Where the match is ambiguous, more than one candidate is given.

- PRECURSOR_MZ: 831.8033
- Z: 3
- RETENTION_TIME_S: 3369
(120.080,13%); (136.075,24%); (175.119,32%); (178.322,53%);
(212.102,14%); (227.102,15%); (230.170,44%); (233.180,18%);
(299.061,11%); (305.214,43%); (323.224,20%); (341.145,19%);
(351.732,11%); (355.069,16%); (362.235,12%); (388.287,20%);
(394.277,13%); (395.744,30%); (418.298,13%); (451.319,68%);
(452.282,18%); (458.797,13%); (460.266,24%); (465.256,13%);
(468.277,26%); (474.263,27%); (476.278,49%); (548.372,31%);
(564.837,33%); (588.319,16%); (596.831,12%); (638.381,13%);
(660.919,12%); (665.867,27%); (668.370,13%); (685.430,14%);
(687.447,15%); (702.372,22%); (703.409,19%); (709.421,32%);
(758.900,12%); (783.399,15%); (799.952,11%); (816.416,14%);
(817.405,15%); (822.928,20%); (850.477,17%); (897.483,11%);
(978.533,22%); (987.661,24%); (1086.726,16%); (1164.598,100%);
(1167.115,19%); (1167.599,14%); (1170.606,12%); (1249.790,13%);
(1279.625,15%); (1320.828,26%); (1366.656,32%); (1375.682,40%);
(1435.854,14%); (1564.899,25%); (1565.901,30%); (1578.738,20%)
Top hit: [TMTpro]-GNPENIEDAYVAVIRPK[TMTpro]
P(correct): 99%
Modifications: a TMTpro tag on the N-terminus and a TMTpro tag on K17; Formula: C99[13C]14H183N25[15N]4O33; Calculated monoisotopic mass: 2492.3884 Da; Share of listed intensity explained: 34%; Cleavages seen: 12 of 16; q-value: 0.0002; Organism: Homo sapiens; Neutral mass: 2492.388 Da
Fragment matches:
| m/z | ion |
|---|---|
| 136.075 | imm(Y) |
| 305.214 | intact tag |
| 341.145 | internal-NPE |
| 362.235 | b1+ |
| 451.319 | y1+ |
| 476.278 | b2+ |
| 548.372 | y2+ |
| 660.919 | y9++ |
| 687.447 | y3-NH3+ |
| 702.372 | b4+ |
| 709.421 | y10-H2O++ |
| 816.416 | b5+ |
| 987.661 | y6+ |
| 1086.726 | y7+ |
| 1249.790 | y8+ |
| 1320.828 | y9+ |
| 1435.854 | y10+ |
| 1564.899 | y11+ |
| 1565.901 | y11+ isotope |

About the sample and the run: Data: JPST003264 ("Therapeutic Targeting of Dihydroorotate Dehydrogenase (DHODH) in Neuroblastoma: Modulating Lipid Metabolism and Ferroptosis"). Taxon: Homo sapiens. Recorded for this sample: strain: SK-N-BE(2)C; material: cells; medium: DMEM with 10% fetal bovine serum; mixed conditions: Regorafenib vs DMSO vehicle, DHODH shRNA knockdown vs LacZ control; fraction: fraction 7. Digestion protease: trypsin. Instrument and fragmentation method: Orbitrap Fusion Lumos, HCD.